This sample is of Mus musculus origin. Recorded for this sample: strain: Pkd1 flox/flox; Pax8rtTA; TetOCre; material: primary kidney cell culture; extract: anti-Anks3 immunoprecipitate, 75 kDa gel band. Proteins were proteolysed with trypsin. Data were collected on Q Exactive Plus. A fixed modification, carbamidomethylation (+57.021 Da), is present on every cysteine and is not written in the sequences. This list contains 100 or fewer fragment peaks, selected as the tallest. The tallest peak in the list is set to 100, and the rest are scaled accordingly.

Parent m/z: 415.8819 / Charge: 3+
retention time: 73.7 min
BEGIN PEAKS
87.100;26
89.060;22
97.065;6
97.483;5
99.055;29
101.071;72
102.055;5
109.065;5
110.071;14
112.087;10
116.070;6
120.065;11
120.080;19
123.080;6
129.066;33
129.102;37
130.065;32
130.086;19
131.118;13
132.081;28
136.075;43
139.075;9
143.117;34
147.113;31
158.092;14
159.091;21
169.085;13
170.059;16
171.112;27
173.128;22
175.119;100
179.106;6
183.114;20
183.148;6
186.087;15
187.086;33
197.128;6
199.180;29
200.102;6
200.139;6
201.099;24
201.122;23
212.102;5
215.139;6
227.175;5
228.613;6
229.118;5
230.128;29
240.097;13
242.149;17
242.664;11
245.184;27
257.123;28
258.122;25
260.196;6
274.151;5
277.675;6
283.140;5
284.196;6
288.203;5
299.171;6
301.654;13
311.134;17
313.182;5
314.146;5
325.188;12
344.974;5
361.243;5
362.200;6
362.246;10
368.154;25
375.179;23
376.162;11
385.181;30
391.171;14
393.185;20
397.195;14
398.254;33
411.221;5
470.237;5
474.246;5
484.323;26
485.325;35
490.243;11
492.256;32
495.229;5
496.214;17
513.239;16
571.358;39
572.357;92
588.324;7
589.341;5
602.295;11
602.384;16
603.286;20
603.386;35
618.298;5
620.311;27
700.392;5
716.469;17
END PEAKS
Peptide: AGQQAGLQVW[Dioxidation]R
ID confidence: 90%
Calculated mass: 1244.6262 Da | Precursor error: -1.9 ppm | Explained intensity: 31% | Cleavages seen: 8 of 10 | Species: Mus musculus | Measured neutral mass: 1244.624 Da
Ion assignments: 175.119 -> y(1), 393.185 -> y(2), 492.256 -> y(3), 620.311 -> y(4), 129.066 -> b(2), 257.123 -> b(3), 385.181 -> b(4), 513.239 -> b(6), 158.092 -> y(1)-NH3, 375.179 -> y(2)-H2O, 376.162 -> y(2)-NH3, 474.246 -> y(3)-H2O, 603.286 -> y(4)-NH3, 240.097 -> b(3)-NH3, 368.154 -> b(4)-NH3, 495.229 -> b(6)-H2O, 496.214 -> b(6)-NH3, 101.071 -> a(2), 242.149 -> AGL internal, 299.171 -> GLQ internal, 314.146 -> GQQ internal, 112.087 -> imm R-NH3, 159.091 -> imm W